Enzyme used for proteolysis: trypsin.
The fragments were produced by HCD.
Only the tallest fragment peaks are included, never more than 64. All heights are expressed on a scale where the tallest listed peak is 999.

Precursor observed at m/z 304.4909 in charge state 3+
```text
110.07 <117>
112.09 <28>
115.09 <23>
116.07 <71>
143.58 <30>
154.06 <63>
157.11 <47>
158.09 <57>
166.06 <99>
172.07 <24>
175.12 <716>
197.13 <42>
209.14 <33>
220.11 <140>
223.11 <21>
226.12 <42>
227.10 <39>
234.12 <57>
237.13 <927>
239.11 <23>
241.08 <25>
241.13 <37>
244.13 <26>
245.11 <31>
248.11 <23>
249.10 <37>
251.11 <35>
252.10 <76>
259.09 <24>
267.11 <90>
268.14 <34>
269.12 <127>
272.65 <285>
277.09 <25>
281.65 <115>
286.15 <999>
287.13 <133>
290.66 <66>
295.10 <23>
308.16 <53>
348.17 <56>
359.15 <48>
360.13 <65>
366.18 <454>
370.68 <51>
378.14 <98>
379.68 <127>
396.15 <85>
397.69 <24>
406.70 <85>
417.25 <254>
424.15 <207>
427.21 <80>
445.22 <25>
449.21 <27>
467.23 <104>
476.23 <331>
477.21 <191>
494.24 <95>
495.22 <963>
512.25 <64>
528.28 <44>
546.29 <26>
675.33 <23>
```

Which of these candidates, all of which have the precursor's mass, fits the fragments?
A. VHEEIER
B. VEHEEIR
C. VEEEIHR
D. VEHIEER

Option: A; peptide: VHEEIER.

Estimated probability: 0.99
Ions assigned: 110.07 [immonium H], 112.09 [immonium R-NH3], 143.58 [y(2)-H2O++], 157.11 [y(1)-H2O], 158.09 [y(1)-NH3], 175.12 [y(1)], 209.14 [a(2)], 237.13 [b(2)], 239.11 [b(4)-H2O++], 241.08 [internal EE-H2O], 248.11 [b(4)++], 249.10 [internal HE-H2O], 259.09 [internal EE], 267.11 [internal HE], 286.15 [y(2)-H2O], 287.13 [y(2)-NH3], 348.17 [b(3)-H2O], 366.18 [b(3)], 378.14 [internal HEE-H2O], 396.15 [internal HEE], 397.69 [y(6)-H2O++], 406.70 [y(6)++], 417.25 [y(3)], 467.23 [a(4)], 477.21 [b(4)-H2O], 495.22 [b(4)], 528.28 [y(4)-H2O], 546.29 [y(4)], 675.33 [y(5)]